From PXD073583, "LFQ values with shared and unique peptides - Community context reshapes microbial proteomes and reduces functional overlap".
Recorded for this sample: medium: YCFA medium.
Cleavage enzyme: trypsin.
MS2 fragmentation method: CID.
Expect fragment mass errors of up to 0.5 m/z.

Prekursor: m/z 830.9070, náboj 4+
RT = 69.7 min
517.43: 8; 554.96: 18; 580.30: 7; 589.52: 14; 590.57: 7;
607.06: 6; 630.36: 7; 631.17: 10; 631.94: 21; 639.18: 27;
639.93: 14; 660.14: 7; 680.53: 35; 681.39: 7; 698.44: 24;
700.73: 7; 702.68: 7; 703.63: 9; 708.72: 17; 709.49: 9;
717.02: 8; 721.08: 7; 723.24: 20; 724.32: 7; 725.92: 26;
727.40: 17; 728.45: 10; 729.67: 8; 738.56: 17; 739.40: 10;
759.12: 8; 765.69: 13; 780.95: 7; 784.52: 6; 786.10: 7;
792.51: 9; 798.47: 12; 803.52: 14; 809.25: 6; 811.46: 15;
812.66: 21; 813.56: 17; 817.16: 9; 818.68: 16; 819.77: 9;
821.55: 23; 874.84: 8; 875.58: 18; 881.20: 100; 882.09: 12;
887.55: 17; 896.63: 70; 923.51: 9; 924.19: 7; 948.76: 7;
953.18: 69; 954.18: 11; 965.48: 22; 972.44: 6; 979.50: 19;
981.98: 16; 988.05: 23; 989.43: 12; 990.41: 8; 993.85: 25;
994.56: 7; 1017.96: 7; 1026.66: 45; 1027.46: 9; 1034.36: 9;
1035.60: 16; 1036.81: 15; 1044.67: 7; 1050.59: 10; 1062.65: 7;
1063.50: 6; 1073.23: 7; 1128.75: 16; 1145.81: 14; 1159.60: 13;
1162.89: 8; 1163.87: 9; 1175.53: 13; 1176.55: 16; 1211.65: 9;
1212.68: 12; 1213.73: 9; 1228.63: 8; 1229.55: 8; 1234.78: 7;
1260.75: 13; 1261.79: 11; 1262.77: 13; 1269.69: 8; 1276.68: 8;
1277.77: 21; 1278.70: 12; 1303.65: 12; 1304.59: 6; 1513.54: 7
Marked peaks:
680.53: b7
698.44: y6
765.69: b15²⁺
811.46: y7
881.20: y24³⁺
896.63: b9 or y16²⁺
948.76: y8
953.18: y17²⁺
1026.66: y18²⁺
1044.67: y9-H2O
1062.65: y9
1159.60: y10
1162.89: y21²⁺
1269.69: b13
Top candidate: VLEPLGADTTGSQFLEPDGSFPNHIPNPENK (prob. 99%)
Error: -0.2 ppm; Intensity explained: 29%; Protein: Phosphomannomutase (SAMN02745229_02790, A0A1M5ZWF3); Protein's organism: Butyrivibrio fibrisolvens; Neutral mass: 3319.599 Da; Stretches of unproven order: V1-A7, D8-T10, G11-Q13, E16-F21, P26-K31